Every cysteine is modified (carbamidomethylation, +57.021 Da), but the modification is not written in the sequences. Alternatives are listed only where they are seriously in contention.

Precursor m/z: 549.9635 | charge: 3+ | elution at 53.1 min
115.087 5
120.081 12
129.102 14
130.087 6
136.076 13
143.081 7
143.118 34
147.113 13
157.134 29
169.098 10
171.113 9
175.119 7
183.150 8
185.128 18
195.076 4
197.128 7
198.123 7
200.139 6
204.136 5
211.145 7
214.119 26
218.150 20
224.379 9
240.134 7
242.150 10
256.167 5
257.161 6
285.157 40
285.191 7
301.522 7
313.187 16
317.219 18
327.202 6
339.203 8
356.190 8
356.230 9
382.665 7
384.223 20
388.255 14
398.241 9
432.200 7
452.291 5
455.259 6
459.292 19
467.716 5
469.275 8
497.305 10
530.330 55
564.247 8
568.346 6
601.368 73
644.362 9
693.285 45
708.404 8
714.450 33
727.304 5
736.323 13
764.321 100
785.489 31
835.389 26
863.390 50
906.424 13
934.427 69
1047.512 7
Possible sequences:
1. DRYEEAVALAAAAVAK	confident, 99%
Mods: none | Calculated mass: 1646.8628 Da | Error: +3.6 ppm | Cleavages seen: 12 of 15 | Measured neutral mass: 1646.869 Da | Residues the ladder does not order: D1-E4
Interpreted peaks: y1 +K (147.113); y2 +A (218.150); y3 +V (317.219); y4 +A (388.255); y5 +A (459.292); y6 +A (530.330); y7 +A (601.368); y8 +L (714.450); y9 +A (785.489); b4 (564.247); b5 +E (693.285); b6 +A (764.321); b6^2 (382.665); b7 +V (863.390); b7^2 (432.200); b8 +A (934.427); b8^2 (467.716); b9 +L (1047.512); y1-18 (129.102); y1-17 (130.087); y2-18 (200.139); a6 (736.323); a7 (835.389); internal-AA-28 (115.087); internal-AA (143.081); internal-AV-28 (143.118); internal-AL-28 (157.134); internal-AV (171.113); internal-AL (185.128); internal-AAA (214.119); internal-AVA (242.150); internal-ALA (256.167); internal-AAAA (285.157); internal-AAAV (313.187); internal-ALAA (327.202); immonium Y (136.076)

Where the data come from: In terms of species, the sample is from Streptomyces peucetius subsp. caesius. Peptides were generated by digestion with trypsin. Acquisition details: instrument Q Exactive HF, fragmentation HCD.